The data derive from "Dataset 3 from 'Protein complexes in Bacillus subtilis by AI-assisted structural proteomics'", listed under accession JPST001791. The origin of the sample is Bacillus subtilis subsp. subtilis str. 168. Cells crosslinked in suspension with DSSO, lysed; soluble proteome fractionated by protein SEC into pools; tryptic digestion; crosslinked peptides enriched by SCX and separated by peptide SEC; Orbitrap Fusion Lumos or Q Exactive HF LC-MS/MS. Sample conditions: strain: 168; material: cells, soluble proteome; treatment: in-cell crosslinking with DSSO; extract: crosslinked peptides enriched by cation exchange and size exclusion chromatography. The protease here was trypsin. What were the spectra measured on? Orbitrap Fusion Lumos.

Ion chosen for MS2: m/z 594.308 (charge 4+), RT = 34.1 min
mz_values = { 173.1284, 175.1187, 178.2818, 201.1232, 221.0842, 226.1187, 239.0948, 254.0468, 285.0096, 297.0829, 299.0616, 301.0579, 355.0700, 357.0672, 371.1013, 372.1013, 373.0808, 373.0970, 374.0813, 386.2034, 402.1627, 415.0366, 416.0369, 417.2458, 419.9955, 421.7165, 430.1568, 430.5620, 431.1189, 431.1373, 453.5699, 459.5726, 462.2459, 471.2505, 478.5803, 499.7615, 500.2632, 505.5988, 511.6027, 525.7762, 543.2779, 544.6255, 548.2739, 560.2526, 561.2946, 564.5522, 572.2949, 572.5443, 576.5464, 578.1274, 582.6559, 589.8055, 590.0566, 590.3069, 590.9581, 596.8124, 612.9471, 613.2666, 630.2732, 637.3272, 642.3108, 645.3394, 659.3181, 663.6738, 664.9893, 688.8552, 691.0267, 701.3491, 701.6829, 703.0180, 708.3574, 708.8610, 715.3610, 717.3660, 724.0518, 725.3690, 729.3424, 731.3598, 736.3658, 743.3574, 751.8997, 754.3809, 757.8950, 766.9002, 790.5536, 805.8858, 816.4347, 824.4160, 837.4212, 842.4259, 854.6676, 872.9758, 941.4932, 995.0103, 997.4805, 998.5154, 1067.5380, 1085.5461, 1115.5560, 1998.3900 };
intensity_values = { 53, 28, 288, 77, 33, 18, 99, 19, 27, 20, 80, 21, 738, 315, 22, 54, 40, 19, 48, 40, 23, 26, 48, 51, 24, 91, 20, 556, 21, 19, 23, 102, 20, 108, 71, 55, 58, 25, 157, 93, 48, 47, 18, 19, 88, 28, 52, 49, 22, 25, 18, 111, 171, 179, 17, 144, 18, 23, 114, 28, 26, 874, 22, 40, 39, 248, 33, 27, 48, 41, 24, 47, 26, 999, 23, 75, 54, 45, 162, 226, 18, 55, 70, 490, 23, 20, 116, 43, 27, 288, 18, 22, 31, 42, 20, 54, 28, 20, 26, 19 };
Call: LSGQEDIVVGSPAAGRPHADLER - 99%
PTMs: none
Chemical formula: C100H164N32O35
Monoisotopic mass: 2373.2037 Da
Bond coverage: 16 of 22
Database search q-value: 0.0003
Species: Bacillus subtilis
Stretches of unproven order: G3-Q4, E5-D6, G15-R16, P17-D20
Assignments: {"y1 +R": 175.1187, "y3 +LE": 417.2458, "y7": 837.4212, "y9^2+ +GR": 525.7762, "y10^2+ +A": 561.2946, "y11^2+ +A": 596.8124, "y12^2+ +P": 645.3394, "y12^3+": 430.5620, "y13^2+ +S": 688.8552, "y13^3+": 459.5726, "y14^2+ +G": 717.3660, "y14^3+": 478.5803, "y15^2+ +V": 766.9002, "y15^3+": 511.6027, "y16^2+ +V": 816.4347, "y16^3+": 544.6255, "y17^2+ +I": 872.9758, "y19^2+ +ED": 995.0103, "y19^3+": 663.6738, "y21^3+ +GQ": 725.3690, "y22^3+ +S": 754.3809, "b2 +LS": 201.1232, "b4 +GQ": 386.2034, "b6 +ED": 630.2732, "b7 +I": 743.3574, "b8 +V": 842.4259, "b9 +V": 941.4932, "b10 +G": 998.5154, "b11 +S": 1085.5461, "b21^3+": 691.0267, "y14-18^2+": 708.3574, "y15-18^2+": 757.8950, "b8-18": 824.4160, "b11-18": 1067.5380, "a2": 173.1284, "a7": 715.3610, "prec-18^4+": 589.8055, "prec-17^4+": 590.0566, "internal SGQE": 402.1627, "internal GQED": 430.1568, "prec-17^4+ isotope": 590.3069}